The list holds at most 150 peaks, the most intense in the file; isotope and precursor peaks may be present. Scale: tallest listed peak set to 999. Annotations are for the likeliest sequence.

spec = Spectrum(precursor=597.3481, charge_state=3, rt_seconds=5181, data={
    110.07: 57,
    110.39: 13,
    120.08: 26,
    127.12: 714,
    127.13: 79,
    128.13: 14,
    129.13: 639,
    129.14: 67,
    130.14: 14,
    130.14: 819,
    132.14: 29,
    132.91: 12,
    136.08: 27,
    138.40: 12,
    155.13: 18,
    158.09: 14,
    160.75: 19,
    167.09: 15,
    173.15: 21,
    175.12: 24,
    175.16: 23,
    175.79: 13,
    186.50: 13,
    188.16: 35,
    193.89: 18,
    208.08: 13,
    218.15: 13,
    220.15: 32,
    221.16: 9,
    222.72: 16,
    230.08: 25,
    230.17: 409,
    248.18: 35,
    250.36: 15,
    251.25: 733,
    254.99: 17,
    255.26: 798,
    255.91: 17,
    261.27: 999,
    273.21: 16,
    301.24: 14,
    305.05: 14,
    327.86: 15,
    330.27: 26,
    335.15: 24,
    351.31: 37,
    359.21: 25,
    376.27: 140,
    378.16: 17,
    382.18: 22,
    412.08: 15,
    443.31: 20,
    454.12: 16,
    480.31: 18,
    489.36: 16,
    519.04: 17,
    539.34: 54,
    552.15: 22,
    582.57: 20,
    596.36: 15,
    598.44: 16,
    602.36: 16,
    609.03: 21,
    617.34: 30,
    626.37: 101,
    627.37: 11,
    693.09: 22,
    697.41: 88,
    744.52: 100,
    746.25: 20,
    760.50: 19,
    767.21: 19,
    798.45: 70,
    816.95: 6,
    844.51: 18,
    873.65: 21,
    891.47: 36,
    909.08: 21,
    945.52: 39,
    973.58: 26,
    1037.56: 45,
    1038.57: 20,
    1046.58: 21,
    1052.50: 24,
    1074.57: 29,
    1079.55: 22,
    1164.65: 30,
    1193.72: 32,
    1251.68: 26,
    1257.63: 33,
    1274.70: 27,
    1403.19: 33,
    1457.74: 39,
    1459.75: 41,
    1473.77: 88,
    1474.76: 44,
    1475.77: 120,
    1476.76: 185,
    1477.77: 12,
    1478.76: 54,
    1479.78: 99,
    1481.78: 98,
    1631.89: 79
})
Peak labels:
120.08: imm F
127.12: reporter ion
127.13: reporter ion
128.13: reporter ion
129.13: reporter ion
129.14: reporter ion
130.14: reporter ion
130.14: reporter ion
136.08: imm Y
230.17: intact tag
359.21: b_1
376.27: y_1
539.34: y_2
617.34: b_7-H2O²⁺
626.37: y_3
627.37: y_3+i
697.41: y_4
798.45: y_5
945.52: y_6
1074.57: y_7
1164.65: b_6
Rank 1: [TMT6plex]-EK[TMT6plex]EFTASYK[TMT6plex], 0.90
Mods: a TMT 6/10/11-plex tag on the N-terminus, a TMT 6/10/11-plex tag on K2 and a TMT 6/10/11-plex tag on K9
Matched intensity: 41%
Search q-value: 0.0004
Protein match: Uncharacterized protein (MGAL_10B007002, A0A8B6GFL2)
Order not shown by the fragments: none

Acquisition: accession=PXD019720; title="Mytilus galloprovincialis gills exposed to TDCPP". The biological source of the sample is Mytilus galloprovincialis. The sample: run type: fraction series; material: gills; mixed conditions: control, solvent control (acetone) and TDCPP 10 µg/L at 7 and 28 days; extract: high pH reversed-phase peptide fraction; fraction: fraction 5. Proteins were subjected to digestion with trypsin. The experiment used LTQ Orbitrap Elite as its mass spectrometer.